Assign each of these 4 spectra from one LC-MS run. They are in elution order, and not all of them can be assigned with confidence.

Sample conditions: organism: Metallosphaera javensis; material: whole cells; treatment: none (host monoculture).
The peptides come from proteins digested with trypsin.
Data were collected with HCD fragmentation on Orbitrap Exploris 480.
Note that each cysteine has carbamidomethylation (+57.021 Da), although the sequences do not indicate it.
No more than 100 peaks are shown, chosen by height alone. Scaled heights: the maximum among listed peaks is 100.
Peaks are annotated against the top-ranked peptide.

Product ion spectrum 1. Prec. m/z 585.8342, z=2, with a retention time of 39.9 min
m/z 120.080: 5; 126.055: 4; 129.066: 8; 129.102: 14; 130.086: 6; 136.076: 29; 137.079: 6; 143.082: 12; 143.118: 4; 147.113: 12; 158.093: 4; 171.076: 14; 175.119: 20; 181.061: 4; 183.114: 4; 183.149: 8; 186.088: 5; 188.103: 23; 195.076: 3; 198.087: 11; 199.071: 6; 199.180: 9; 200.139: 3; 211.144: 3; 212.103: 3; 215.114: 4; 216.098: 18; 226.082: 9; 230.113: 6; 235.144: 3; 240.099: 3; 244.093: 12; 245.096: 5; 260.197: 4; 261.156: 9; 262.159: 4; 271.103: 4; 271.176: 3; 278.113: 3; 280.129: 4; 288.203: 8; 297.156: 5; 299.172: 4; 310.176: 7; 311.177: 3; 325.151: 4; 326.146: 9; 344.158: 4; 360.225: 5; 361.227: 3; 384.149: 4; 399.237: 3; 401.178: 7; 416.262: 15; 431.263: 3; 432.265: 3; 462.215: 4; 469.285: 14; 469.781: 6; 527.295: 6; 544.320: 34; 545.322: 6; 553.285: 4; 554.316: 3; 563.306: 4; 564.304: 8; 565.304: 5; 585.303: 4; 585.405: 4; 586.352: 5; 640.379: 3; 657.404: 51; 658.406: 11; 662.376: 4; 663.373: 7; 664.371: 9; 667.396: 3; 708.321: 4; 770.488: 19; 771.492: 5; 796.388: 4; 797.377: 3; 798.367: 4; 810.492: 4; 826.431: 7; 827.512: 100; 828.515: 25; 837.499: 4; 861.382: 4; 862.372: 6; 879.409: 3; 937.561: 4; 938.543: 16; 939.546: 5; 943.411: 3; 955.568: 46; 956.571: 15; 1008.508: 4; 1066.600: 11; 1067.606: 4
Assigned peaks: y1 +R at 175.119 | y2 +L at 288.203 | y3 +Q at 416.262 | y4 +Q at 544.320 | y5 +L at 657.404 | y6 +L at 770.488 | y7 +G at 827.512 | y8 +Q at 955.568 | b2 +NT at 216.098 | b3 +Q at 344.158 | b4 +G at 401.178 | y1-NH3 at 158.093 | y2-NH3 at 271.176 | y3-NH3 at 399.237 | y4-NH3 at 527.295 | y5-NH3 at 640.379 | y8-NH3 at 938.543 | b2-H2O at 198.087 | b2-NH3 at 199.071 | b3-H2O at 326.146 | b4-NH3 at 384.149 | a2 at 188.103 | int(QG) at 186.088 | int(TQ-H2O) at 212.103 | int(TQ) at 230.113 | int(QGL) at 299.172 | y4 13C at 545.322 | y5 13C at 658.406 | y6 13C at 771.492 | y7 13C at 828.515 | y8-NH3 13C at 939.546 | y8 13C at 956.571
First choice: NTQGLLQQLR
Posterior probability: 99%
Elemental formula: C49H87N17O16
Calculated mass: 1169.6517 Da
Matched intensity: 55%
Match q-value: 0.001
Observed mass: 1169.654 Da

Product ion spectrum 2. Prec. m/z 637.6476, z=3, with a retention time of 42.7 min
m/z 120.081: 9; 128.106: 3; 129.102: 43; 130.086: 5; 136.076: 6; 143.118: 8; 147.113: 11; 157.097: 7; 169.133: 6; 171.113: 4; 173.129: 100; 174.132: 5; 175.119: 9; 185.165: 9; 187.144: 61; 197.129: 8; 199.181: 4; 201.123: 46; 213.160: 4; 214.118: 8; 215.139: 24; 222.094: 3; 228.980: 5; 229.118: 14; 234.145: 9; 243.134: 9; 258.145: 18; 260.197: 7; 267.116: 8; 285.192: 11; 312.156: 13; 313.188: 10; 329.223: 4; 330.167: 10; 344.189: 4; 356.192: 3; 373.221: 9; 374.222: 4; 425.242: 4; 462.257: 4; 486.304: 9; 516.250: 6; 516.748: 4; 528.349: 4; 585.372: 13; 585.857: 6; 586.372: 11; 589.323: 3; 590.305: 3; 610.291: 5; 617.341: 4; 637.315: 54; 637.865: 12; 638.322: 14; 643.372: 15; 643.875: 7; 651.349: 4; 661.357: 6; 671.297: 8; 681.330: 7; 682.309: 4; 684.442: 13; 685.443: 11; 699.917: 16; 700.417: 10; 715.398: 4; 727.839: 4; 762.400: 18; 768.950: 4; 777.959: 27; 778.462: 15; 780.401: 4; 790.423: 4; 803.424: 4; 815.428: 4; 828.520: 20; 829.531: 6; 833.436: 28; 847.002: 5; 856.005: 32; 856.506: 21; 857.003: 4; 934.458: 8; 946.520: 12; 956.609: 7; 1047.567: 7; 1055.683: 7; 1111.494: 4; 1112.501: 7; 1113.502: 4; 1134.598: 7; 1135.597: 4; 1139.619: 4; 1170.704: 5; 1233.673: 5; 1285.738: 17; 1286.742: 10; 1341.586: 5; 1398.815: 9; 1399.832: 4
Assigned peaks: y1 +K at 147.113 | y2 +S at 234.145 | y12 at 1341.586 | y12²⁺ at 671.297 | y13²⁺ +I at 727.839 | b2 +TI at 215.139 | y1-H2O at 129.102 | y1-NH3 at 130.086 | b2-H2O at 197.129 | a2 at 187.144
First choice: TIELISN[+0.9840]GTIKEDM[+15.9949]DSK
Posterior probability: 65%
Not ruled out: something unlisted, probability 35%
Observed mass: 1909.921 Da

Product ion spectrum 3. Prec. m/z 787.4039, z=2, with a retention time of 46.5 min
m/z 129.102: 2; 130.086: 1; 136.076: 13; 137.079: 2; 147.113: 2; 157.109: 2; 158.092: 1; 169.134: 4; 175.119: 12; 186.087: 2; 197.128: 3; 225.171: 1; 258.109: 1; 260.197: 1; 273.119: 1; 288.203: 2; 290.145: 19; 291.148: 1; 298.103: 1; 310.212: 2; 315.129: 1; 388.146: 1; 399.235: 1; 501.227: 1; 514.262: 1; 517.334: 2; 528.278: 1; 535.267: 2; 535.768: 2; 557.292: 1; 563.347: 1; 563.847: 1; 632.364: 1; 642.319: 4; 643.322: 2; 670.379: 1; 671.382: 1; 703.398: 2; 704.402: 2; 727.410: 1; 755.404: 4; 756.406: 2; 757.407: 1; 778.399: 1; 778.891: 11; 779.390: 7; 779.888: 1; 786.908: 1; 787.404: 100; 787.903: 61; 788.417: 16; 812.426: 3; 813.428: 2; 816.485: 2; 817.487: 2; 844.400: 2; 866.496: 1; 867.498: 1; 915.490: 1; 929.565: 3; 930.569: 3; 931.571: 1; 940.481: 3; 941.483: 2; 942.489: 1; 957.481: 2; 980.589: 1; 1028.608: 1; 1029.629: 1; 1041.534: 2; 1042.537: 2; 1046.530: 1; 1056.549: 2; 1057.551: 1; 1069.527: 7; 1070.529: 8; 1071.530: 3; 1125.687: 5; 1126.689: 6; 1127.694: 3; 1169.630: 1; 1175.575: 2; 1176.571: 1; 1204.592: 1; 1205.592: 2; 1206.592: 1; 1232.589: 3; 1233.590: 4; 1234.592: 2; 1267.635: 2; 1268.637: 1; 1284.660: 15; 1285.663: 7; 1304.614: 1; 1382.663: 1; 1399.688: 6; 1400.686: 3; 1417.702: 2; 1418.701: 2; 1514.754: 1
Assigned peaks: no assignments
First choice: unknown
Observed mass: 1572.793 Da

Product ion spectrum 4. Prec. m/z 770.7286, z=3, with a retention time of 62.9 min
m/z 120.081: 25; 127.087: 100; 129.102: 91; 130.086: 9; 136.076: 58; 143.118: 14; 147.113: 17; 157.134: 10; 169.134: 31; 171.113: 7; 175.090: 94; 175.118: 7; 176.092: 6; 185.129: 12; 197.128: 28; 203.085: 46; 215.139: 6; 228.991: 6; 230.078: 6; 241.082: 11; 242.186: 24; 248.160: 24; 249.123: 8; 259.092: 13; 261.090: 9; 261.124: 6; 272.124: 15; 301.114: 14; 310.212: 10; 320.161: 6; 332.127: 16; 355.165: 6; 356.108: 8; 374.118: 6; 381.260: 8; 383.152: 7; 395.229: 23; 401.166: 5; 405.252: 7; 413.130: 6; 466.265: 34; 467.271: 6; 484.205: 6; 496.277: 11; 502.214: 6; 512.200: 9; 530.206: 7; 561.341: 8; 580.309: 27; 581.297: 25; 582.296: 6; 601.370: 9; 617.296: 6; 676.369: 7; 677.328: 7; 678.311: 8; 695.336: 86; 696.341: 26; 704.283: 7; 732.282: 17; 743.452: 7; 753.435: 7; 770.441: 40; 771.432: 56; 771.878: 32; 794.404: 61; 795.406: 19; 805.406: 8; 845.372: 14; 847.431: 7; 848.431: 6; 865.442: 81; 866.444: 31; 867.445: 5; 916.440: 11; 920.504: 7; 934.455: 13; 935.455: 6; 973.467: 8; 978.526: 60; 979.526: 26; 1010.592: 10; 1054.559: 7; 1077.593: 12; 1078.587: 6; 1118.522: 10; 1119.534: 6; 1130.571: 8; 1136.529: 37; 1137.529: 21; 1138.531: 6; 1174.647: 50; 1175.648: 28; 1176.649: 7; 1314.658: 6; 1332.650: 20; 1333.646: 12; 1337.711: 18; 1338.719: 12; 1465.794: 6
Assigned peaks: y1 +K at 147.113 | y2 +T at 248.160 | y3 +F at 395.229 | y4 +A at 466.265 | y5 +N at 580.309 | y6 +N[+0.9840] at 695.336 | y7 +V at 794.404 | y8 +A at 865.442 | y9 +I at 978.526 | y10 +V at 1077.593 | y11 +P at 1174.647 | y12 +Y at 1337.711 | y13 +K at 1465.794 | y19²⁺ at 1054.559 | b2 +AM at 203.085 | b3 +E at 332.127 | b7 at 732.282 | b8 +L at 845.372 | b9 +K at 973.467 | b10 +Y at 1136.529 | b11²⁺ +P at 617.296 | b12 +V at 1332.650 | y1-H2O at 129.102 | y1-NH3 at 130.086 | y6-H2O at 677.328 | y6-NH3 at 678.311 | y8-H2O at 847.431 | b10-H2O at 1118.522 | a2 at 175.090 | int(AV-CO) at 143.118 | int(IA-CO) at 157.134 | int(PV-CO) at 169.134 | int(AV) at 171.113 | int(IA) at 185.129 | int(PV) at 197.128 | int(N[+0.9840]N) at 230.078 | int(EE-H2O) at 241.082 | int(LK) at 242.186 | int(FT) at 249.123 | int(EE) at 259.092 | int(ME) at 261.090 | int(YP) at 261.124 | int(DGV) at 272.124 | int(N[+0.9840]NA) at 301.114 | int(PVI) at 310.212 | int(AFT) at 320.161 | int(EED-H2O) at 356.108 | int(EED) at 374.118 | int(EDGV) at 401.166 | int(LKY) at 405.252 | immonium F at 120.081 | immonium Y at 136.076 | a2 13C at 176.092 | y4 13C at 467.271 | y6 13C at 696.341 | y7 13C at 795.406 | y8-H2O 13C at 848.431 | y8 13C at 866.444 | y8 13C2 at 867.445 | y9 13C at 979.526 | b10-H2O 13C at 1119.534 | b10 13C at 1137.529 | b10 13C2 at 1138.531 | y11 13C at 1175.648 | y11 13C2 at 1176.649 | b12 13C at 1333.646 | y12 13C at 1338.719
First choice: AMEEDGVLKYPVIAVN[+0.9840]NAFTK
Posterior probability: 80%
Not ruled out: AMEEDGVLKYPVIAVNN[+0.9840]AFTK, probability 20%
The fragments leave the site open.
Observed mass: 2309.164 Da